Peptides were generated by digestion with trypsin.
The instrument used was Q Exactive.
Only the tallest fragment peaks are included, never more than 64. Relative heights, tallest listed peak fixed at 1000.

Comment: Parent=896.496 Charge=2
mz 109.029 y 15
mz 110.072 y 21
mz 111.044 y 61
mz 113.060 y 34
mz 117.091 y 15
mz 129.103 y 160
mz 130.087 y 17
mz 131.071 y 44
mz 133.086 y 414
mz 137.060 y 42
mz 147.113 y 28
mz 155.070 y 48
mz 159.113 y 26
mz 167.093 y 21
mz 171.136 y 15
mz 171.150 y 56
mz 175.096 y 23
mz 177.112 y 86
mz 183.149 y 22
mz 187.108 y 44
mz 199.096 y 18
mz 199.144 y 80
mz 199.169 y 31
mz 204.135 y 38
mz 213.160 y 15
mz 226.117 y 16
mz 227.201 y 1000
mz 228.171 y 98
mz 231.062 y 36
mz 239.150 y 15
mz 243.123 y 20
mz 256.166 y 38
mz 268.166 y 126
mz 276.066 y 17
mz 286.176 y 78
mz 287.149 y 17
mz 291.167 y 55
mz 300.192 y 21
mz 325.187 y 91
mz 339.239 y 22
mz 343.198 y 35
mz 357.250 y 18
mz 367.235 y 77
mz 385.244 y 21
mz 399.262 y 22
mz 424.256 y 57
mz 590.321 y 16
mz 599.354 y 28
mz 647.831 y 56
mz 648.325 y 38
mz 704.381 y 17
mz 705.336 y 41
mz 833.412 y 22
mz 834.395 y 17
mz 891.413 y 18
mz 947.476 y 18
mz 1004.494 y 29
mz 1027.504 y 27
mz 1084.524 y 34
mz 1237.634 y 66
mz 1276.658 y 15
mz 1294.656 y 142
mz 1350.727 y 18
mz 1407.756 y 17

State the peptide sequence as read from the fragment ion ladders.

Neutral precursor mass: 1790.977 Da, from m/z 896.496 at charge 2+.

Here is the y series, read from the C-terminus and starting from water plus a proton (19.018):
y1 147.113: +128.095 = K
y2 204.135: +57.022 = G
y3 291.167: +87.032 = S
y5 590.321: +299.154 = a gap (could be L/I + W, in either order)
y7 833.412: +243.091 = a gap (could be D + Q, or E + N, or G + W, in either order)
y8 1027.504: +194.092 = H(+57.02)
y9 1084.524: +57.020 = G
y11 1294.656: +210.132 = a gap (could be L/I + P, in either order)
y12 1407.756: +113.100 = L/I
From the end of the y ladder to the whole peptide (MH+): 384.23 = residues not identified by this step

Reading from the N-terminal end, the b series starts at a proton (1.007):
b2 199.144: +198.137 = maybe V + V
b3 286.176: +87.032 = S
b4 385.244: +99.068 = V

From these steps alone: {198.137}SVL{210.132}GH[Carbamidomethyl]{243.091}{299.154}SGK. L is written for L/I.

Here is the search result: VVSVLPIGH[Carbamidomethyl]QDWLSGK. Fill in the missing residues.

VV accounts for the 198.137 gap (calc. 198.137).
PI accounts for the 210.132 gap (calc. 210.137).
QD accounts for the 243.091 gap (calc. 243.086).
WL accounts for the 299.154 gap (calc. 299.163).
Peptide mass: 1790.968 Da (calculated).

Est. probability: 0.85
Fragment assignments: y(1)-H2O (129.103) | y(11) (1294.656) | b(3)-H2O (268.166) | b(2) (199.144) | b(3) (286.176) | b(4)-H2O (367.235) | a(2) (171.150) | y(11)^2 (647.831) | y(3) (291.167) | y(2)-NH3 (187.108) | int(PIGH[Carbamidomethyl]QD) (705.336) | y(2) (204.135) | y(9) (1084.524) | y(1) (147.113) | y(8) (1027.504) | y(7) (833.412) | int(VSVL) (399.262) | H immonium (110.072) | int(SVL) (300.192) | b(4) (385.244) | a(4) (357.250) | y(12)^2 (704.381) | y(12) (1407.756) | y(1)-NH3 (130.087) | y(5) (590.321) | y(11)-H2O (1276.658)